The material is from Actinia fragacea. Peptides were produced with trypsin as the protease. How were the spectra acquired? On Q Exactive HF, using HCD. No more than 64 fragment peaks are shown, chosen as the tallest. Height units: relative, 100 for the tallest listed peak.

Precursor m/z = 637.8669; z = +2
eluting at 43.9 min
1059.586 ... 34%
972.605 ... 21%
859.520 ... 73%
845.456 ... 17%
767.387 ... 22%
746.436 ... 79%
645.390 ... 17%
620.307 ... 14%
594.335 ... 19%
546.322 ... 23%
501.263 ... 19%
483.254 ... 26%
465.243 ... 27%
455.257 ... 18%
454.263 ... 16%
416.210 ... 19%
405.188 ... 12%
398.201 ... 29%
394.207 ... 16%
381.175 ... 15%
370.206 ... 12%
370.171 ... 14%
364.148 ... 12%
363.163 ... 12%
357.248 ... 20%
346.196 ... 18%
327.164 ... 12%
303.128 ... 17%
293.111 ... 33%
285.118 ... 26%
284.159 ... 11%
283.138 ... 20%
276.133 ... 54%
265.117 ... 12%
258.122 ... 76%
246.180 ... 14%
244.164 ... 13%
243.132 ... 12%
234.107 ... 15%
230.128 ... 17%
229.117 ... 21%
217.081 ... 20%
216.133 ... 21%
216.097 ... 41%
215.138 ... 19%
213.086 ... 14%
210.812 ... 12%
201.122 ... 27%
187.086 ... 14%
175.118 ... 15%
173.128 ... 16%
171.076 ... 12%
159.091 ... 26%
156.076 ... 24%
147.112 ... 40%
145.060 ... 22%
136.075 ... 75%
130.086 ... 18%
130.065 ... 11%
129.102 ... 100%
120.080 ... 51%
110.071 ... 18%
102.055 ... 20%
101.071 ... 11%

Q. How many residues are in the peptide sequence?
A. Peptide length = 13 residues.

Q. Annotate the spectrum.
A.
147.112 y1+
246.180 y2+
546.322 y5+
645.390 y6+
746.436 y7+
859.520 y8+
972.605 y9+
145.060 b2+
216.097 b3+
303.128 b4+
416.210 b5+
129.102 y1-H2O+
130.086 y1-NH3+
285.118 b4-H2O+
398.201 b5-H2O+

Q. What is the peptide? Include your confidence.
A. SGASLITVSNVVK (0.99)

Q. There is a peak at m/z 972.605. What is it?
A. m/z: 972.605 | Ion: y9+ | Description: the last 9 residues (LITVSNVVK), charge 1+